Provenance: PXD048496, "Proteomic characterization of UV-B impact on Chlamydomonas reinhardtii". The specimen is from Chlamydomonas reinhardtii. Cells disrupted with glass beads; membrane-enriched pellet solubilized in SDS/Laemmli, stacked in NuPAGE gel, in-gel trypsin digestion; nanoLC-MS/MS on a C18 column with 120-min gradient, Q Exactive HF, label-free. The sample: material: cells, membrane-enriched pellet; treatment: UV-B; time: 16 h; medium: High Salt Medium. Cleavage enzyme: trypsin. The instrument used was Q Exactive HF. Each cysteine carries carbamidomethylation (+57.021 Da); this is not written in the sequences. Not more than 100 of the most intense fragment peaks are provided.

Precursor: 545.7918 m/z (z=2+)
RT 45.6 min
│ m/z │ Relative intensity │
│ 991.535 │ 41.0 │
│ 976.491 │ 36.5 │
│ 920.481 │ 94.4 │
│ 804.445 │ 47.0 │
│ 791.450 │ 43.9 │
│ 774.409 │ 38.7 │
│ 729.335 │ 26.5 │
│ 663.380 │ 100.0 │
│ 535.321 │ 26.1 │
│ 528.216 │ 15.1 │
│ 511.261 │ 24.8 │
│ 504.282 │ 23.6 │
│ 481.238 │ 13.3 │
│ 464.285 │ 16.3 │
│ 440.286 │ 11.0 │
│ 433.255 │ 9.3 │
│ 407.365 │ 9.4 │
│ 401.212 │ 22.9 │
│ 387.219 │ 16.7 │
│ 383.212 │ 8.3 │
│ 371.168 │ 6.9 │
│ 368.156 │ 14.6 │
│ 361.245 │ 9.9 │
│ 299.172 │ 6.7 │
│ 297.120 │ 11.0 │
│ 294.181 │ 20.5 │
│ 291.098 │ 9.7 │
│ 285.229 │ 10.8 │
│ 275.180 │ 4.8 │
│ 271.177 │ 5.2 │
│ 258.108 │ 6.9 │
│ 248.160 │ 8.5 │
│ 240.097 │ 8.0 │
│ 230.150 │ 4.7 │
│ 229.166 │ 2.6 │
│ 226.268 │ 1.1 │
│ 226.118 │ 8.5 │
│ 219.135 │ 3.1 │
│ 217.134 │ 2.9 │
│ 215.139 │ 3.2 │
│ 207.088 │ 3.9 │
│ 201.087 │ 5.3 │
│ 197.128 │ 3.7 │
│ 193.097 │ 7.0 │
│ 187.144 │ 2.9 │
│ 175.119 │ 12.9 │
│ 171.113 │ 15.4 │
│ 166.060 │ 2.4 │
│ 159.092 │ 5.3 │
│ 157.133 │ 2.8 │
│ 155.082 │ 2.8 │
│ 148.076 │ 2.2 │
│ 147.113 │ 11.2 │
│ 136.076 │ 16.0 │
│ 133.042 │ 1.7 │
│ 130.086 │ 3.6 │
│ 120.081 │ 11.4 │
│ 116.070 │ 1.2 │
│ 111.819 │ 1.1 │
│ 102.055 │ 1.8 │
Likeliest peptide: VAEQGAAGLFK
Estimated confidence: 90%
Modified residues: none; Mass error: -11.7 ppm; Explained intensity: 45%; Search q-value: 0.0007; Protein's organism: Chlamydomonas reinhardtii; Specificity: one end was not made by the enzyme
Matched peaks: 102.06: imm(E), 120.08: imm(F), 130.09: y1-NH3, 147.11: y1, 171.11: b2, 201.09: internal AE, 240.10: internal EQ-H2O, 258.11: internal EQ, 294.18: y2, 464.29: y4, 535.32: y5, 663.38: y7, 774.41: y8-NH3, 791.45: y8, 920.48: y9